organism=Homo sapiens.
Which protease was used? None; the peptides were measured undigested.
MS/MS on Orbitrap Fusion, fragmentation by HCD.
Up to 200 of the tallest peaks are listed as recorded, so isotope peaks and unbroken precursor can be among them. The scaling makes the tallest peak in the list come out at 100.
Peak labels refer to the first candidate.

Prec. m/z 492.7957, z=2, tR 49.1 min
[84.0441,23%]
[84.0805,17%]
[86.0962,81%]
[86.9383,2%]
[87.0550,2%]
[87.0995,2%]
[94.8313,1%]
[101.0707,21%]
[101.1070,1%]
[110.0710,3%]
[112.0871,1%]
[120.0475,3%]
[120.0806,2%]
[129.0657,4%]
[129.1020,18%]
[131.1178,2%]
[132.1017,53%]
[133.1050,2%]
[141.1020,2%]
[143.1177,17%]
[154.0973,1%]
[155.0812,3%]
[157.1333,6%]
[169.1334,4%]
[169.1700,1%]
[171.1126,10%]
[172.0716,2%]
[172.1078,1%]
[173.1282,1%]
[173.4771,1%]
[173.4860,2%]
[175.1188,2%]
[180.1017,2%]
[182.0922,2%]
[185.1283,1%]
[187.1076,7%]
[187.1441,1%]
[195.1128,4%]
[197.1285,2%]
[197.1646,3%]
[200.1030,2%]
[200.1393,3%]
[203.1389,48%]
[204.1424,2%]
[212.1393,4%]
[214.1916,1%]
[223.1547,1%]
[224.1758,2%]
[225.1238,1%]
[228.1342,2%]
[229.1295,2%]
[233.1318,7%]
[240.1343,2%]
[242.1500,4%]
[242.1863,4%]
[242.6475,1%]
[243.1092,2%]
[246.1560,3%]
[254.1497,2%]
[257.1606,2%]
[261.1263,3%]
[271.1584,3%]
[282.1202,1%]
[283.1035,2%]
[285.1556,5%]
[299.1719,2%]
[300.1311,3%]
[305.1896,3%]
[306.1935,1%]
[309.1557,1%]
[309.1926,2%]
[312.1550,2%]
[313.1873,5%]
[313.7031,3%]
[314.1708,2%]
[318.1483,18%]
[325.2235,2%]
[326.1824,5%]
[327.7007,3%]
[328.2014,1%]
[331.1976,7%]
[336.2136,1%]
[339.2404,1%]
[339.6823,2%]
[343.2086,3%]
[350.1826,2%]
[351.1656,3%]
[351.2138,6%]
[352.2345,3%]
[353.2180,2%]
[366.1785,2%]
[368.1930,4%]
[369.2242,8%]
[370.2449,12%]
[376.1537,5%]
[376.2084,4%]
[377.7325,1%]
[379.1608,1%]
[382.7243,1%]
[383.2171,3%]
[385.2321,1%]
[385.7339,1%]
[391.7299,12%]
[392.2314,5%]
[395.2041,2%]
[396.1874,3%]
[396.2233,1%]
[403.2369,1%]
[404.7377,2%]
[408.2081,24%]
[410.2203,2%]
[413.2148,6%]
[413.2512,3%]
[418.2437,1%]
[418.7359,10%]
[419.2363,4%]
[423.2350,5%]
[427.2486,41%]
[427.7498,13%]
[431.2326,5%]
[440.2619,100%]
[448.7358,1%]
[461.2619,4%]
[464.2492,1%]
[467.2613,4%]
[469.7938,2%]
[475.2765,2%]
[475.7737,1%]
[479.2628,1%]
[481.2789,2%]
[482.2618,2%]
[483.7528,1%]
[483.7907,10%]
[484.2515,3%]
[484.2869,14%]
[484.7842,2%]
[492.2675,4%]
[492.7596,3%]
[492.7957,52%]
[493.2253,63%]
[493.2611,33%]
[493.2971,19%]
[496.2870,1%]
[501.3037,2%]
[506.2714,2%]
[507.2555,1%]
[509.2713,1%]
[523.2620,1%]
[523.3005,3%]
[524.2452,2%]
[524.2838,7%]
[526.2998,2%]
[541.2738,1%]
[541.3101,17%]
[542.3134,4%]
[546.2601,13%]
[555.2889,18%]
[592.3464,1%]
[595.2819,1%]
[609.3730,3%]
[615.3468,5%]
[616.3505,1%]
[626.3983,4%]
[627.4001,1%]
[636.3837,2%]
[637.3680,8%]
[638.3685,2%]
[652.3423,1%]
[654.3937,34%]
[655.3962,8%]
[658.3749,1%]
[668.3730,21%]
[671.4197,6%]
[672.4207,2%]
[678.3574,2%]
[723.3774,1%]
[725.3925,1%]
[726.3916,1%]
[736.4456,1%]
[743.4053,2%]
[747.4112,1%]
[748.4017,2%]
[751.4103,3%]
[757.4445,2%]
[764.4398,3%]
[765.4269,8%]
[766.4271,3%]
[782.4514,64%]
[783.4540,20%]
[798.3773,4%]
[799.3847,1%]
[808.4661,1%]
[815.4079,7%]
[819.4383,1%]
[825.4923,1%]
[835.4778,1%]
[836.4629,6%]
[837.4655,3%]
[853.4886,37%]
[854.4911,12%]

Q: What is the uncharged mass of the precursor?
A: 983.577 Da, obtained as 2 × (m/z − 1.00728).

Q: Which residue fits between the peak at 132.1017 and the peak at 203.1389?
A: The peaks are 71.0372 apart, matching alanine (A) with residue mass 71.0371.

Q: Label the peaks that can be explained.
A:
immonium L/I 86.10
b7 782.45
y1 132.10
precursor 2+ 492.80
y2 203.14
b8 2+ 427.25
b8 853.49
b6 654.39
immonium Q-NH3 84.04
immonium Q 101.07
b7 isotope 783.45
precursor 2+ isotope 493.30
GL-CO internal 143.12
immonium K-NH3 84.08
b5 541.31
b4 484.29
b8 2+ isotope 427.75
b7 2+ 391.73
b8 isotope 854.49
b3 370.24
precursor-H2O 2+ 483.79
GL internal 171.11
b8-NH3 2+ 418.74
b7-NH3 765.43
b6-NH3 637.37
b6 isotope 655.40
y3 331.20
b5-NH3 524.28
b8-NH3 836.46
LQNG internal 413.21
y3-H2O 313.19
y6 615.35
NGL internal 285.16
b7 2+ isotope 392.23
a6 626.40
LQ internal 242.15
b8-NH3 2+ isotope 419.24
b2 242.19
b5 isotope 542.31
b4-NH3 467.26
b3-H2O 352.23
b6 2+ 327.70
b7-H2O 764.44
QNG internal 300.13
b5 2+ 271.16
b7-NH3 2+ 383.22
b5-H2O 523.30
b7-NH3 isotope 766.43
b8-NH3 isotope 837.47
QA internal 200.10
immonium L/I isotope 87.10
y3-NH3 314.17
b3-NH3 353.22
NG internal 172.07
b2-H2O 224.18
y7 743.41
y2 isotope 204.14
immonium N 87.06
y1 isotope 133.11
b6-NH3 isotope 638.37
GLQ internal 299.17
b6-H2O 636.38
QN internal 243.11
y5 501.30
b4 2+ 242.65
b6 2+ isotope 328.20
a6 isotope 627.40
b8-H2O 2+ 418.24
b8-H2O 835.48
a1 101.11
a8 825.49
y6 isotope 616.35
QA-CO internal 172.11
b7-H2O 2+ 382.72
y2-H2O 185.13
a2 214.19

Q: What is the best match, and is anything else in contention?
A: KLQNGLQAL (confidence 99%)

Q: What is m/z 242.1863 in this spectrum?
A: It is b2 at m/z 242.1863: the first 2 residues (KL), charge 1+.